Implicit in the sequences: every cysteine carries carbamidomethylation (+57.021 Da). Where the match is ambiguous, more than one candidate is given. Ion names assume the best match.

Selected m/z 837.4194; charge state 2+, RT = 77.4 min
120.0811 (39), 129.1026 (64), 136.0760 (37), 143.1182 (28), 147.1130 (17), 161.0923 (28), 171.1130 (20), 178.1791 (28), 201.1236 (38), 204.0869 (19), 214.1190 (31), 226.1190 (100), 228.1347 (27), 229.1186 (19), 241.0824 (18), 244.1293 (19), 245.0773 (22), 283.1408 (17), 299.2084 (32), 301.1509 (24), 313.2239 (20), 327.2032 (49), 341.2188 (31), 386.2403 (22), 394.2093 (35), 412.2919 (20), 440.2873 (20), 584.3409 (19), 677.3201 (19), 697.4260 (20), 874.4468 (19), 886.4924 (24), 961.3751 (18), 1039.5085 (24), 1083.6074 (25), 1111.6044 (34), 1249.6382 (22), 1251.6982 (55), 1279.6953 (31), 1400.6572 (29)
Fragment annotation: 161.0923 y2 +AA, 214.1190 b3 +GVG, 327.2032 b4 +I, 440.2873 b5 +I, 1400.6572 b14, 1039.5085 b11-H2O, 129.1026 a2, 299.2084 a4, 412.2919 a5
Call: GVGIISEGNETVEDIAA (highly likely, 90%)
Modified residues: none
Precursor mass error: +5.2 ppm
Backbone bonds with an ion: 5 of 16
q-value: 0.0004
Neutral mass: 1672.824 Da

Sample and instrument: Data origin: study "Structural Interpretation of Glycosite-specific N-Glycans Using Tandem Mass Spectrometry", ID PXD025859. Sample details: organism: Mus musculus; material: brain; treatment: hexosaminidase. The protease used was trypsin. The spectra come from Orbitrap Fusion Lumos, and fragmentation was by HCD.